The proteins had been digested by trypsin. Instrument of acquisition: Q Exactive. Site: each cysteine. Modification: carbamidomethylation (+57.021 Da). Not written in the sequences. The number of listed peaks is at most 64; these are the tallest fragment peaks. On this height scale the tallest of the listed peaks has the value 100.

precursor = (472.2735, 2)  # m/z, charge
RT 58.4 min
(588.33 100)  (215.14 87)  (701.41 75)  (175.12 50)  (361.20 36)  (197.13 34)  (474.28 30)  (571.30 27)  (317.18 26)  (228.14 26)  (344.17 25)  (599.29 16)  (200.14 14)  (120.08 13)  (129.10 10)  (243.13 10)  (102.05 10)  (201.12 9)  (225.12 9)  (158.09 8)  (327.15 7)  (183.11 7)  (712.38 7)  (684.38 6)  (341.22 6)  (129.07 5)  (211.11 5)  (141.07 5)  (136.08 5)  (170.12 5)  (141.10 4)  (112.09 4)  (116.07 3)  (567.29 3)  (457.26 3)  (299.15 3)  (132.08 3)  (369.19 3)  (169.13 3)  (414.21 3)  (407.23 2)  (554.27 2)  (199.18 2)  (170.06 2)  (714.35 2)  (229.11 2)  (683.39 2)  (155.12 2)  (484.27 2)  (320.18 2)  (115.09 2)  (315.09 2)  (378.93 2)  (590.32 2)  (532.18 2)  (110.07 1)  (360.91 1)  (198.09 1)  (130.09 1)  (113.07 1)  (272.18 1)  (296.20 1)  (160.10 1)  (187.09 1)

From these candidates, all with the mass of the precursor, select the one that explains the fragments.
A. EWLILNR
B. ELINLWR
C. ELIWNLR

B
b and y ions matched to peaks: 1 for A, 6 for B and 4 for C.

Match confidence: almost certain
Explained peaks:
588.33: y4
215.14: a2
701.41: y5
175.12: y1
361.20: y2
474.28: y3
571.30: y4-NH3
228.14: internal IN
344.17: y2-NH3
200.14: internal IN-CO
243.13: b2
102.05: a1
225.12: b2-H2O
158.09: y1-NH3
684.38: y5-NH3
341.22: internal LIN
112.09: immonium R-NH3
457.26: y3-NH3
414.21: internal NLW